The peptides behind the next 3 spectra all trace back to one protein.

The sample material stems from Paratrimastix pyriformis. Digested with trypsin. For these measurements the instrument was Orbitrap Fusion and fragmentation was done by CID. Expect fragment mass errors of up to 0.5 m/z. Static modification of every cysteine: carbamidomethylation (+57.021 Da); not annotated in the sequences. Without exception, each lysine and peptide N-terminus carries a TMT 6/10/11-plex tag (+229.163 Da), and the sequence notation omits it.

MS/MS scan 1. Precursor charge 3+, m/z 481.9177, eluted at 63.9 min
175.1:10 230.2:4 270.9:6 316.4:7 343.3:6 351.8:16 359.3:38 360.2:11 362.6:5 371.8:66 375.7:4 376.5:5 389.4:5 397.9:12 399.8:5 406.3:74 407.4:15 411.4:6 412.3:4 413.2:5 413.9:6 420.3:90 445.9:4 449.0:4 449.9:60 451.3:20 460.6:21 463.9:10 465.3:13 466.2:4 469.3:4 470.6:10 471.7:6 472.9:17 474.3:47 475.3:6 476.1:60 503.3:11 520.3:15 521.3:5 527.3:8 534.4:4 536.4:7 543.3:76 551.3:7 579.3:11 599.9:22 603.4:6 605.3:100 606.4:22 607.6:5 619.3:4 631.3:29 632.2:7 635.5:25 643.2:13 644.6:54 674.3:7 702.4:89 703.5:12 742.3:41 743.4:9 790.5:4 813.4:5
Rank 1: LCQAHMDLAR, 0.99
Marked peaks: y(5) (605.3) | b(5)++ (420.3) | b(4) (702.4) | b(7)++ (543.3) | y(6)++ (371.8) | precursor-H2O+++ (476.1) | y(4) (474.3) | y(6) (742.3) | y(3) (359.3) | b(3) (631.3) | b(9)++ (635.5) | y(5) M+1 (606.4) | b(8)++ (599.9) | b(4)++ (351.8) | b(4) M+1 (703.5) | b(2) (503.3) | y(3) M+1 (360.2) | y(1) (175.1) | y(6) M+1 (743.4) | y(9)++ (551.3) | b(3) M+1 (632.2) | b(1) (343.3) | a(3) (603.4) | y(7) (813.4)

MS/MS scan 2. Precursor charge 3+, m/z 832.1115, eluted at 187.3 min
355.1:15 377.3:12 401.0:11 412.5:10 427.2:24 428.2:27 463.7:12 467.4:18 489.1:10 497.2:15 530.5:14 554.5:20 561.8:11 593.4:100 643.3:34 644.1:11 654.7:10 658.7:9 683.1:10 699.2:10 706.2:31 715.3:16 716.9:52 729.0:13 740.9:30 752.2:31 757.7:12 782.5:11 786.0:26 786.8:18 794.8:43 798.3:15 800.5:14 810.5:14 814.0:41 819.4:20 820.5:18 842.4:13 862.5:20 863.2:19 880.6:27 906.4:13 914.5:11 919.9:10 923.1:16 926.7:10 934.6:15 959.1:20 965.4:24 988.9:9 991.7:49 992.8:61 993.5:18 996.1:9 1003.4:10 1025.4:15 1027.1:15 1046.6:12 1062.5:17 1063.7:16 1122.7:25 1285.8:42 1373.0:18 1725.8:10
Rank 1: FPLAGFMEYFAGDILPAIHR, 0.99
Marked peaks: y(5) (593.4) | b(10)++ (716.9) | y(9) (991.7) | b(9) (1285.8) | b(9)++ (643.3) | y(6) (706.2) | b(8) (1122.7) | b(6) (862.5) | y(7) (819.4) | b(7) (993.5) | y(10) (1062.5) | b(5) (715.3) | y(10)+++ (355.1) | y(8) (934.6) | b(1) (377.3)

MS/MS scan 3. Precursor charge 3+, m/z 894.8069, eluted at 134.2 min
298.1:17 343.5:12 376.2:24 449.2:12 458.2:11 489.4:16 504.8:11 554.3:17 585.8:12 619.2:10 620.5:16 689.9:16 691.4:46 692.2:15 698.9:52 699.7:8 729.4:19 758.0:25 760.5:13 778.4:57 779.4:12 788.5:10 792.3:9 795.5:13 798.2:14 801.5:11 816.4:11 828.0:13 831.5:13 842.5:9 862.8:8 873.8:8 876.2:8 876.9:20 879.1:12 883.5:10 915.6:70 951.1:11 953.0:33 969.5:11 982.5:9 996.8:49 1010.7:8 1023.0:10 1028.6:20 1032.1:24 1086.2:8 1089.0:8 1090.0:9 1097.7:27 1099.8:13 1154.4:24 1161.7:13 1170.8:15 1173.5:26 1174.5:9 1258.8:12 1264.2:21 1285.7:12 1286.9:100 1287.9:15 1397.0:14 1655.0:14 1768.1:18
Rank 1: ICEYSSFGLPEAALHSAMLK, 0.99
Marked peaks: b(9) (1286.9) | y(6) (915.6) | y(5) (778.4) | y(11)++ (698.9) | b(16)++ (996.8) | y(4) (691.4) | b(15)++ (953.0) | b(18)++ (1097.7) | b(8) (1173.5) | b(19)++ (1154.4) | y(1) (376.2) | b(17)++ (1032.1) | y(7) (1028.6) | b(14) (1768.1) | y(3) (620.5) | y(11)-H2O++ (689.9) | y(2) (489.4) | y(4) M+1 (692.2) | y(9) or y(19)++ (1170.8) | b(9) M+1 (1287.9) | y(11) (1397.0) | b(13) (1655.0) | y(5)-H2O (760.5) | b(4) (795.5) | y(19)-H2O++ (1161.7) | y(8) (1099.8) | b(13)++ (828.0) | y(5) M+1 (779.4) | b(1) (343.5) | y(6)++ (458.2) | b(6) (969.5) | b(8) M+1 (1174.5) | y(7)-H2O (1010.7)

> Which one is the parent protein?
E3 ubiquitin-protein ligase (PAPYR_5673, A0ABQ8UGX6).